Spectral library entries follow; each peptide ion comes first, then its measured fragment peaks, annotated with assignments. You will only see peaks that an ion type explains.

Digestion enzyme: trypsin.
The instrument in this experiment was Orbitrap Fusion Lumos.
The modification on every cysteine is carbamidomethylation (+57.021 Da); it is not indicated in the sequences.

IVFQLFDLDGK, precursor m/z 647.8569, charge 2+
120.08 / 932 <Imm-F>; 129.10 / 234 <y1-18>; 130.09 / 85 <y1-17>; 147.11 / 141 <y1>; 185.17 / 1000 <a2>; 201.12 / 125 <int DL-28>;
204.13 / 339 <y2>; 213.16 / 466 <b2>; 229.12 / 177 <int DL>; 233.17 / 143 <int LF-28>; 242.15 / 103 <int QL>; 261.16 / 131 <int LF>;
276.14 / 450 <int FQ>; 319.16 / 227 <y3>; 376.19 / 102 <int LFD>; 389.22 / 171 <int FQL>; 401.17 / 104 <int DLDG>; 432.25 / 241 <y4>;
547.28 / 275 <y5>; 694.34 / 513 <y6>; 807.43 / 810 <y7>; 918.46 / 285 <y8-17>; 935.49 / 184 <y8>; 1082.56 / 722 <y9>;
1181.63 / 77 <y10>
ID confidence: 99%

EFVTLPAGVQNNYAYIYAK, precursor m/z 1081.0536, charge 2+
169.10 / 159 <int PA>; 187.14 / 170 <int TL-28>; 197.13 / 188 <int TL-18>; 201.12 / 366 <y2-17>; 215.14 / 238 <int TL>; 218.15 / 240 <y2>;
226.12 / 179 <int PAG>; 249.12 / 611 <a2>; 259.11 / 196 <b2-18>; 277.12 / 849 <b2>; 325.19 / 150 <int PAGV>; 358.18 / 176 <b3-18>;
376.19 / 190 <b3>; 381.21 / 359 <y3>; 453.24 / 231 <int PAGVQ>; 459.22 / 618 <b4-18>; 463.19 / 99 <int NNYA>; 477.23 / 267 <b4>;
494.30 / 163 <y4>; 572.31 / 107 <b5-18>; 657.36 / 146 <y5>; 728.39 / 145 <y6>; 786.40 / 269 <y14^2>; 891.47 / 164 <y7>;
1005.50 / 189 <y8>; 1119.55 / 130 <y9>; 1247.60 / 215 <y10>; 1403.69 / 158 <y12>; 1554.76 / 104 <y14-17>; 1571.78 / 1000 <y14>
ID confidence: 99%

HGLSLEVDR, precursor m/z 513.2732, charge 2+
102.05 / 57 <Imm-E>; 110.07 / 873 <Imm-H>; 158.09 / 57 <y1-17>; 167.09 / 62 <a2>; 173.13 / 120 <int LS-28>; 175.12 / 428 <y1>;
195.09 / 449 <b2>; 201.12 / 72 <int LS>; 273.12 / 41 <y2-17>; 290.16 / 168 <b3-18>; 308.17 / 124 <b3>; 351.18 / 241 <y6-17^2>;
377.19 / 39 <b4-18>; 389.21 / 81 <y3>; 395.20 / 38 <b4>; 504.27 / 167 <precursor-18^2>; 518.26 / 49 <y4>; 631.34 / 89 <y5>;
637.33 / 55 <b6>; 718.37 / 358 <y6>; 813.46 / 33 <y7-18>; 831.45 / 359 <y7>; 851.42 / 62 <b8>; 888.48 / 1000 <y8>
ID confidence: 99%